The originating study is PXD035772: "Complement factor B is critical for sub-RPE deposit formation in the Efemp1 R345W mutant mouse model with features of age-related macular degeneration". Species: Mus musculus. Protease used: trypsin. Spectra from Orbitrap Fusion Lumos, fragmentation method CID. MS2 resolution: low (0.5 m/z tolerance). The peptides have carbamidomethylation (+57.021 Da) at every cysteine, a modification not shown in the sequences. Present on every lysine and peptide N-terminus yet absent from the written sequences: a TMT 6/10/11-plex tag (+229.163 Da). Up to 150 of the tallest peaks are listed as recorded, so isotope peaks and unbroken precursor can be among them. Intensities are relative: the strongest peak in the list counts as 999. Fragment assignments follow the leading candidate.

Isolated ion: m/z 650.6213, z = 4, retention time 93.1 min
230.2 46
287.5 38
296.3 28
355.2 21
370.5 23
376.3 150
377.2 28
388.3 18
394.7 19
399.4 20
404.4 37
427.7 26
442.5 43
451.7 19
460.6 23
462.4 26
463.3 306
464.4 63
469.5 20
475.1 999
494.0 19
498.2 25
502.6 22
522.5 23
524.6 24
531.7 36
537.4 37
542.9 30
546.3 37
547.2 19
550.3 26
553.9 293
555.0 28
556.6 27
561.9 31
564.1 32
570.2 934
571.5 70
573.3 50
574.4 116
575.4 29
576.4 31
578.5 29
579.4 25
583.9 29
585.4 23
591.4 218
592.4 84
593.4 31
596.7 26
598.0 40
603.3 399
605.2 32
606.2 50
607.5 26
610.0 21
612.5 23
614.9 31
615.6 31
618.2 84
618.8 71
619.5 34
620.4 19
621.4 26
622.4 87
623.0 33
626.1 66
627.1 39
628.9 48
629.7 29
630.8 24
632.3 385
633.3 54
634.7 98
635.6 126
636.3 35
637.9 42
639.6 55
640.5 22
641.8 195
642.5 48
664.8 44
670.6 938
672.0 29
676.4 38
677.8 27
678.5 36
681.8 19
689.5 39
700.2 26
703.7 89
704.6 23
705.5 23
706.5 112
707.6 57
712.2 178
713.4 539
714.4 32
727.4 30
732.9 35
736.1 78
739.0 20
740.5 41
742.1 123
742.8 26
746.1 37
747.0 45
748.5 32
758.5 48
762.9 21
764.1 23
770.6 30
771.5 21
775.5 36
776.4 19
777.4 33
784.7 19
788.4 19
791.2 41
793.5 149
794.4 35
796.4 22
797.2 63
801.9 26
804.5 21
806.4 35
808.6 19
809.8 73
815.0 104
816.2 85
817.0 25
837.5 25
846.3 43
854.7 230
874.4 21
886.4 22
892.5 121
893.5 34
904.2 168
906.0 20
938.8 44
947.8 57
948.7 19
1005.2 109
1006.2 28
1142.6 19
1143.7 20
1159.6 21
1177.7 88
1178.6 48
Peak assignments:
376.3,y1
377.2,y1+i
463.3,y2
464.4,y2+i
475.1,b8(3+)
570.2,b11(3+)
574.4,y3-NH3
575.4,y3-NH3+i
591.4,y3
592.4,y3+i
603.3,b12(3+)
632.3,b13(3+)
670.6,b14(3+)
706.5,y4 or b4-H2O
712.2,b8(2+)
713.4,b15(3+)
742.1,b16(3+) or y16-H2O(3+)
793.5,y5
794.4,y5+i
854.7,b11(2+)
892.5,y6
893.5,y6+i
904.2,b12(2+)
1005.2,b14(2+)
1177.7,y9
1178.6,y9+i
Ranking:
1) QRPLEKPDGLDVSDQSK, 99%
Mods: only the fixed ones; Chemical formula: C104[13C]12H194N27[15N]3O36; Calculated mass: 2598.4586 Da; Intensity explained: 57%; Bonds covered: 7 of 16; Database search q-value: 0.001; Protein match: Zinc finger CCHC domain-containing protein 24 (Zcchc24, B2RVL6); Residues the ladder does not order: Q1-D8, G9-D11